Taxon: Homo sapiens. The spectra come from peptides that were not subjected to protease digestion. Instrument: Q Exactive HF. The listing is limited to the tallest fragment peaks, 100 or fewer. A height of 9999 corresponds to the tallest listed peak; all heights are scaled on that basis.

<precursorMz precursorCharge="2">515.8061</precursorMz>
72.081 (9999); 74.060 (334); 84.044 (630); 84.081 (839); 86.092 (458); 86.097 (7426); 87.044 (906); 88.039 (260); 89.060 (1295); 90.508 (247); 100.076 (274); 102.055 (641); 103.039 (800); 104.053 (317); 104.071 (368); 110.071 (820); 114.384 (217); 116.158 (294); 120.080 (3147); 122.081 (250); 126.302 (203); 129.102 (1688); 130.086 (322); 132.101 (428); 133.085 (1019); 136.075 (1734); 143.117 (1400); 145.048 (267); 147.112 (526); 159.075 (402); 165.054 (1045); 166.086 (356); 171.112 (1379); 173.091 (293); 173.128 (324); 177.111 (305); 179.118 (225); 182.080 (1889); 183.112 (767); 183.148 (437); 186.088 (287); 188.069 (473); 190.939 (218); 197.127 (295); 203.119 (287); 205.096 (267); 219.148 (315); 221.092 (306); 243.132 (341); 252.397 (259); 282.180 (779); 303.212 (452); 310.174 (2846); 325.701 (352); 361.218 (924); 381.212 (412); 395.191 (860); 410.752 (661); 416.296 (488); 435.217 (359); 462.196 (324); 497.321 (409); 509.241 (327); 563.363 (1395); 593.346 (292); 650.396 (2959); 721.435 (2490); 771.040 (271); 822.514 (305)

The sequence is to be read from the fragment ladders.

Precursor neutral mass is 1029.598 Da (m/z 515.8061, charge state 2+).

y series, read from the C-terminus, starting from water plus a proton (19.018):
y1 147.112: +128.094 = K
y2 303.212: +156.100 = R
y3 416.296: +113.084 = L/I
y4 563.363: +147.067 = F
y5 650.396: +87.033 = S
y6 721.435: +71.039 = A
Mass difference, last y ion to MH+: 309.17 = residues left unassigned

For the b series, read from the N-terminus and start from a proton (1.007):
b 310.174: +309.167 = residues left unassigned
b 381.212: +71.038 = A

Putting the steps together: <309.167>ASFLRK. This is not a full sequence. L stands for leucine or isoleucine, which have the same mass.

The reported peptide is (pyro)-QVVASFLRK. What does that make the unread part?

- (pyro)-QVV: calculated 309.169, observed 309.167
Calculated mass 1029.597 Da; observed 1029.598 Da.

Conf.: 99%
Ions assigned: 72.081: V immonium, 84.044: a(1), 84.081: K-NH3 immonium, 86.097: L/I immonium, 120.080: F immonium, 129.102: y(1)-H2O, 130.086: y(1)-NH3, 143.117: VA-CO internal, 147.112: y(1), 159.075: AS internal, 171.112: VA internal, 183.112: a(2), 303.212: y(2), 310.174: b(3), 325.701: y(5)(2+), 361.218: y(6)(2+), 381.212: b(4), 410.752: y(7)(2+), 416.296: y(3), 563.363: y(4), 650.396: y(5), 721.435: y(6)